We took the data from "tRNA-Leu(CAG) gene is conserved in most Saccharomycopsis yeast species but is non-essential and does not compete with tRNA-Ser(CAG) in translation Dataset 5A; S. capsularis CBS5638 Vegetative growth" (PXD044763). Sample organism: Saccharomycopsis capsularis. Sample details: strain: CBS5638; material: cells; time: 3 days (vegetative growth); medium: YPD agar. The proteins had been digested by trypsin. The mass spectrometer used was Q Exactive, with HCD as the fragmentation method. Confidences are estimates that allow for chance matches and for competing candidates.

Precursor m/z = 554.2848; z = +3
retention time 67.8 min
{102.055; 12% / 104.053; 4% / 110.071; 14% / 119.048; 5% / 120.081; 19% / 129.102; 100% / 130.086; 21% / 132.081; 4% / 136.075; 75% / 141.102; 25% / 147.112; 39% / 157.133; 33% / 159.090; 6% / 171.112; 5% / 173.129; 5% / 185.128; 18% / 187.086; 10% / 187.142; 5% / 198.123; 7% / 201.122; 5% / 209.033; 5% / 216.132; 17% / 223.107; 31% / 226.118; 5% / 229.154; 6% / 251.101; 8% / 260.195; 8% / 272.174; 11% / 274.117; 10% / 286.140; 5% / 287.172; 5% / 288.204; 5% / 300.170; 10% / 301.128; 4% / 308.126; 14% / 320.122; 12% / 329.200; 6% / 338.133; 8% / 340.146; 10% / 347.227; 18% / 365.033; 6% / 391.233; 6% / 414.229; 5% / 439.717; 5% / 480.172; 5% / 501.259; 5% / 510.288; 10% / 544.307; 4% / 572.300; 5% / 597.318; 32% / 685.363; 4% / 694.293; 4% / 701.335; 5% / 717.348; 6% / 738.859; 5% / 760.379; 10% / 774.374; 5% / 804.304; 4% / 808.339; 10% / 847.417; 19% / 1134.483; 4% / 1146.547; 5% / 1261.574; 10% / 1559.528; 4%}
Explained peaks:
* 147.11 = y1 +K
* 260.20 = y2 +L
* 347.23 = y3 +S
* 510.29 = y4 +Y
* 597.32 = y5 +S
* 760.38 = y6 +Y
* 847.42 = y7 +S
* 1146.55 = y10 +GLE
* 1261.57 = y11 +N[Deamidated]
* 738.86 = y13 2+ +SK
* 774.37 = y14 2+ +A
* 185.13 = b2 +IA
* 572.30 = b6
* 701.34 = b13 2+
* 129.10 = y1-H2O
* 130.09 = y1-NH3
* 157.13 = a2
* 544.31 = a6
* 171.11 = internal GL
* 173.13 = internal SL-CO
* 198.12 = internal SK-H2O
* 201.12 = internal SL
* 216.13 = internal SK
* 223.11 = internal SY-CO
* 251.10 = internal SY
* 286.14 = internal N[Deamidated]GL
* 320.12 = internal SYS-H2O
* 338.13 = internal SYS
* 414.23 = internal KN[Deamidated]GL
* 102.06 = imm(E)
* 136.08 = imm(Y)
Putative peptide: IASKN[Deamidated]GLESYSYSLK - 0.95
Molecular formula: C74H117N17O26
Monoisotopic mass: 1659.8356 Da
Matched intensity: 69%
Backbone bonds with an ion: 12 of 14
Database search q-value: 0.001
Protein: Hsp70 family chaperone (DASC09_012550, A0AAV5QHI8)
Location: 538-552
Residues whose order the peaks leave open: S3-K4, L7-E8